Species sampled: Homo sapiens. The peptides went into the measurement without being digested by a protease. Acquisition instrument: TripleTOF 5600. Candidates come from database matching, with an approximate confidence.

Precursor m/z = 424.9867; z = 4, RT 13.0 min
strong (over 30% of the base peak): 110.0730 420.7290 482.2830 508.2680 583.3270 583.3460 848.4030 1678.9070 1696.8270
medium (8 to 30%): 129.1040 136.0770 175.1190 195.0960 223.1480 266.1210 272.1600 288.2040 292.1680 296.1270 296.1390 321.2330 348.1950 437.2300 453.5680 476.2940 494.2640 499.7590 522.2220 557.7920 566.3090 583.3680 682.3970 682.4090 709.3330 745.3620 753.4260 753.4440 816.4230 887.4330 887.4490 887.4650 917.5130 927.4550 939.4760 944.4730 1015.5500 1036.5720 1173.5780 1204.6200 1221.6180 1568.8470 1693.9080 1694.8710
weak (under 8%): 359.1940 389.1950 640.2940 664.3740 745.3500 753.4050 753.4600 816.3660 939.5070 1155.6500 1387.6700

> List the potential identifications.
KPIHQGPDAAVTGHIR - 0.99

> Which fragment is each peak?
110.07 is immonium H; 175.12 is y1; 266.12 is HQ internal; 272.16 is AVT internal; 288.20 is y2; 292.17 is y5++; 296.14 is TGH internal; 321.23 is b3-H2O; 420.73 is precursor-NH3++++; 437.23 is b8++; 453.57 is y13+++; 476.29 is b4; 482.28 is y4; 499.76 is b10-NH3++; 508.27 is b10++; 557.79 is b11++; 566.31 is y5-NH3; 583.33 is y5; 664.37 is y6-H2O; 682.40 is y6; 753.41 is b15-NH3++; 753.44 is y7; 927.46 is b9-NH3; 939.51 is y9; 944.47 is b9; 1015.55 is b10; 1036.57 is y10; 1204.62 is y12-NH3; 1221.62 is y12; 1568.85 is y15